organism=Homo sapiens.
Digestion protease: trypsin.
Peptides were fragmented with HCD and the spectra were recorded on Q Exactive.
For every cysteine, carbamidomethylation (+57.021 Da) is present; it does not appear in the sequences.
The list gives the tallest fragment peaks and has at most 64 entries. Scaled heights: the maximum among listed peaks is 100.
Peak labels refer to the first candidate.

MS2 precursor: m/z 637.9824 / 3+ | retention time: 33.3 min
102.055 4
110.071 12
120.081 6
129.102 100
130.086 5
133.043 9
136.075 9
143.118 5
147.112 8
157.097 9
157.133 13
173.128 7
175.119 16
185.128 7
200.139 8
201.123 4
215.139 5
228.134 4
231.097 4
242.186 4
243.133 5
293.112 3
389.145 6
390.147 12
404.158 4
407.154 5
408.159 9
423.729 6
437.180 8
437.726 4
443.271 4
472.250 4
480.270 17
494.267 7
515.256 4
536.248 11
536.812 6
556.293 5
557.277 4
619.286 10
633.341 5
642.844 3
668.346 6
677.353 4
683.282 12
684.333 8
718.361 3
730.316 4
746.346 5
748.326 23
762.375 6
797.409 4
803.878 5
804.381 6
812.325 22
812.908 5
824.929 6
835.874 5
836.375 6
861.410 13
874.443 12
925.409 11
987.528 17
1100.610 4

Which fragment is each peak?
y1 +R at 175.119, y3 +M[+15.9949]D at 437.180, y4 +V at 536.248, y5 +M[+15.9949] at 683.282, y6 +E at 812.325, y7 +I at 925.409, y14++ at 835.874, b2 +IK at 242.186, b8 at 874.443, b8++ at 437.726, b9 +I at 987.528, b9++ at 494.267, b10 +I at 1100.610, y4-CH4SO at 472.250, y5-CH4SO at 619.286, y6-CH4SO at 748.326, y7-CH4SO at 861.410, y14-CH4SO++ at 803.878, int KCD at 404.158, imm(E) at 102.055, imm(C(cam)) at 133.043, y14-CH4SO++ M+1 at 804.381, y14++ M+1 at 836.375

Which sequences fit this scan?
IKCDKATGIIEM[+15.9949]VM[+15.9949]DR
Posterior probability: 0.98

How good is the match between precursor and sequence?
Error -0.5 ppm vs. calculated m/z 637.9827.

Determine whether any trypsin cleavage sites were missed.
Yes, 2; the enzyme did not cut after K2 and K5.

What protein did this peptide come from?
Myomesin-2 (MYOM2, P54296), residues 1064 to 1079.